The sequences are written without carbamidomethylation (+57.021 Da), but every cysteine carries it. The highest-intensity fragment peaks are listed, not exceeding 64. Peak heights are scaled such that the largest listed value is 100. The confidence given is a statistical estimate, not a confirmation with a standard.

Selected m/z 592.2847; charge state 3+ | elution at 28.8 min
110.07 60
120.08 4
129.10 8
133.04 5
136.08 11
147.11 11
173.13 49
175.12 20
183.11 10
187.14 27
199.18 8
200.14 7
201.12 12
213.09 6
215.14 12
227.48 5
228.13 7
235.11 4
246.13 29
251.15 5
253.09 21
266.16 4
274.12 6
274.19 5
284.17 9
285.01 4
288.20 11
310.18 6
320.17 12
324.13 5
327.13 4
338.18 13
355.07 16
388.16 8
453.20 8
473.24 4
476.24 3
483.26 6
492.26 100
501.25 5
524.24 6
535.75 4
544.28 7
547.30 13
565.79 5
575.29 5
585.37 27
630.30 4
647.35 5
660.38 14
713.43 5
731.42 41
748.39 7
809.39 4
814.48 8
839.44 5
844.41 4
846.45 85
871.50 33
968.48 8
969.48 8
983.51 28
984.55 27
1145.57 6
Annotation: 147.11 = y1, 284.17 = y2, 647.35 = y5, 748.39 = y6, 1145.57 = y10, 274.12 = b2, 388.16 = b3, 501.25 = b4, 630.30 = b5, 129.10 = y1-H2O, 266.16 = y2-H2O, 133.04 = a1, 246.13 = a2, 110.07 = H immonium, 136.08 = Y immonium
ID: CINLEPDNATTYVHK
How sure: firm
Monoisotopic mass: 1773.8356 Da; Error: -1.9 ppm; From protein: Mitochondrial import receptor subunit TOM70 (TOMM70, Q08E34); Observed mass: 1773.832 Da; Residues whose order the peaks leave open: C1-I2, P6-A9, T11-V13
Probable second peptide in the scan: VTLGTQPTVLR, 2+, precursor 592.85. Ions: 175.12 = y1, 201.12 = b2, 288.20 = y2, 585.37 = y5, 713.43 = y6, 814.48 = y7, 871.50 = y8

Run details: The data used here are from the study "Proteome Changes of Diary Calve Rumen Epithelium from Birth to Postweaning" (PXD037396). The sample under study is from Bos taurus. Experimental condition: strain: Holstein; material: rumen epithelium. The digesting enzyme was trypsin. Mass spectrometer: Q Exactive HF. Fragmentation method: HCD.